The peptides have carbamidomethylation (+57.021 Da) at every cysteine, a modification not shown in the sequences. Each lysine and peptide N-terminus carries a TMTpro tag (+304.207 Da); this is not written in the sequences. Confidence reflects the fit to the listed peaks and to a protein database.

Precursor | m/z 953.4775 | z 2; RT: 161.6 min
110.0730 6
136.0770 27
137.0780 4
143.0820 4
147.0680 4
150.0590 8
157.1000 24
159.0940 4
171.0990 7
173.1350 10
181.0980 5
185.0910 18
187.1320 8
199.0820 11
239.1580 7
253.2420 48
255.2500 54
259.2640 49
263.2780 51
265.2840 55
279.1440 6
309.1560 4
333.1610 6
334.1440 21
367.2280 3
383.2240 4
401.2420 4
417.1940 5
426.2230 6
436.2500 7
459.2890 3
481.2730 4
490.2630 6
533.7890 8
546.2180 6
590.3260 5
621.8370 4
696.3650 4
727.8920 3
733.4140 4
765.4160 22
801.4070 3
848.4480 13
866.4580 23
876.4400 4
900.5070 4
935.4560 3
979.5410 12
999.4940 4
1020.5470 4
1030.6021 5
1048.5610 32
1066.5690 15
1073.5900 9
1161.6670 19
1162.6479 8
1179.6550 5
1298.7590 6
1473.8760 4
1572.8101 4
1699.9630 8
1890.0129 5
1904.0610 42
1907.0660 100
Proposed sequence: MTLDTLSIYETPSM - 99%
Modifications: only the fixed ones
Error: -1.6 ppm
Matched intensity: 25%
Backbone bonds with an ion: 8 of 13
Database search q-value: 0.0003
Organism: Cricetulus griseus
Neutral mass: 1904.940 Da
Order not shown by the fragments: T2-D4, Y9-T11, P12-S13
Interpreted peaks: 150.0590 is y1, 334.1440 is y3, 436.2500 is b1, 765.4160 is b4, 866.4580 is b5, 979.5410 is b6, 1066.5690 is b7, 1179.6550 is b8, 1572.8101 is b11, 546.2180 is y5-H2O, 848.4480 is b5-H2O, 1048.5610 is b7-H2O, 1161.6670 is b8-H2O, 417.1940 is int(DTLS), 136.0770 is imm(Y)

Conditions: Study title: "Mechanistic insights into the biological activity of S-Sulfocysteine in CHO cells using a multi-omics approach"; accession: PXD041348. Biological source: Cricetulus griseus. The sample: run type: fraction series; strain: CHO-K1 GS; material: cells; extract: tryptic peptides, high pH reversed-phase fraction; fraction: fraction 3. Peptides were produced with trypsin as the protease. The experiment used timsTOF Pro as its mass spectrometer.